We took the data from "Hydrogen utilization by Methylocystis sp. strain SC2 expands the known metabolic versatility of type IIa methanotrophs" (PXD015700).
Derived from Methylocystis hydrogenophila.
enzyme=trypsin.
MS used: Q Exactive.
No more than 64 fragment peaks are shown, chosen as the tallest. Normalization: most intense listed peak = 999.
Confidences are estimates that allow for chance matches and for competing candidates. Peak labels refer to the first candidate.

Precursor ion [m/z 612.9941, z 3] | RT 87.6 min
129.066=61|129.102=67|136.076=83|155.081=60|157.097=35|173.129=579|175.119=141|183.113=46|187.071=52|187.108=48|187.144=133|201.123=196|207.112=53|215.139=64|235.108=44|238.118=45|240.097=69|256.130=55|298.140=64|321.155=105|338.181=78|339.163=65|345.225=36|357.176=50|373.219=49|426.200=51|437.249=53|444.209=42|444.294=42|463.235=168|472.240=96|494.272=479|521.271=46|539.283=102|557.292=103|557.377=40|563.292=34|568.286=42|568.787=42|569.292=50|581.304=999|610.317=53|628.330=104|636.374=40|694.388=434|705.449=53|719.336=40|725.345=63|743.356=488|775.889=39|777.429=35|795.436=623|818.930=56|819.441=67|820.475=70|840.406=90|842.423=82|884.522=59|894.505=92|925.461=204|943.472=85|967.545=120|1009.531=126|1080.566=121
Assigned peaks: 175.119 y1+ | 338.181 y2+ | 437.249 y3+ | 494.272 y4+ | 581.304 y5+ | 694.388 y6+ | 795.436 y7+ | 894.505 y8+ | 1009.531 y9+ | 1080.566 y10+ | 818.930 y16++ | 201.123 b2+ | 557.292 b6+ | 943.472 b10+ | 321.155 y2-NH3+ | 563.292 y5-H2O+ | 777.429 y7-H2O+ | 183.113 b2-H2O+ | 539.283 b6-H2O+ | 925.461 b10-H2O+ | 173.129 a2+ | 129.102 int. GV-CO | 155.081 int. PG | 157.097 int. GV | 187.071 int. AD | 187.144 int. TL-CO | 215.139 int. TL | 238.118 int. PGT-H2O | 256.130 int. PGT | 357.176 int. PGTT | 444.209 int. PGTTS | 136.076 imm Y
Plausible peptides: {"SLPGTTSLADVTLSGVYR": "99%"}
PTMs: none; Matched intensity: 69%; Backbone bonds with an ion: 12 of 17; Measured neutral mass: 1835.960 Da